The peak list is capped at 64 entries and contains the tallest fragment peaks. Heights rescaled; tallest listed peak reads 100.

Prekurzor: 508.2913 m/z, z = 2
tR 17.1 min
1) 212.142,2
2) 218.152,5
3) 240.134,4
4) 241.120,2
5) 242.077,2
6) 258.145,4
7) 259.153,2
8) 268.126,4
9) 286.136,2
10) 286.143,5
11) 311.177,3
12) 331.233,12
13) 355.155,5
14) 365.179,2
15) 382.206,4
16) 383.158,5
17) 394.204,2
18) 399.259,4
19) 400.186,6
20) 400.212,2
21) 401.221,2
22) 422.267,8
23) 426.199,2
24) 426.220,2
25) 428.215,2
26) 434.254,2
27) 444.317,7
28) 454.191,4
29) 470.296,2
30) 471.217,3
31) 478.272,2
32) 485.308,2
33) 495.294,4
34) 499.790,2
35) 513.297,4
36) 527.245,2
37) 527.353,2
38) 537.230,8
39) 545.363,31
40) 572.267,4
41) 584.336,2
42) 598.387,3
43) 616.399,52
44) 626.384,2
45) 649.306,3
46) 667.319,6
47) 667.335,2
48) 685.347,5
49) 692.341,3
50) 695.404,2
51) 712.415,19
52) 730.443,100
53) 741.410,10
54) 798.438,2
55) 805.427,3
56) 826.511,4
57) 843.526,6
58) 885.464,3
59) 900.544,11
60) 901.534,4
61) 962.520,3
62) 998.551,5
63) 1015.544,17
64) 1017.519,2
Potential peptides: {"N[+0.9840]GLNATLLAK": 0.75, "N[+0.9840]GLNATILAK": 0.25}
What each peak is for the leading candidate: y2 at 218.152; a3 at 258.145; b3-H2O at 268.126; b3 at 286.143; y3 at 331.233; b4-NH3 at 383.158; internal ATLL at 399.259; b4 at 400.186; y8^2+ at 422.267; y4 at 444.317; b5-NH3 at 454.191; b5 at 471.217; y5-H2O at 527.353; y5 at 545.363; b6 at 572.267; y6-H2O at 598.387; y6 at 616.399; b7-H2O at 667.335; b7 at 685.347; y7 at 730.443; b8 at 798.438; y8-NH3 at 826.511; y8 at 843.526; y9 at 900.544

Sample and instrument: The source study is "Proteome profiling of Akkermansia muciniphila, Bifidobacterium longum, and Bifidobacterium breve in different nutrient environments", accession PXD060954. This one is from Akkermansia muciniphila ATCC BAA-835. The enzyme used for digestion was trypsin. Data were collected on timsTOF Pro.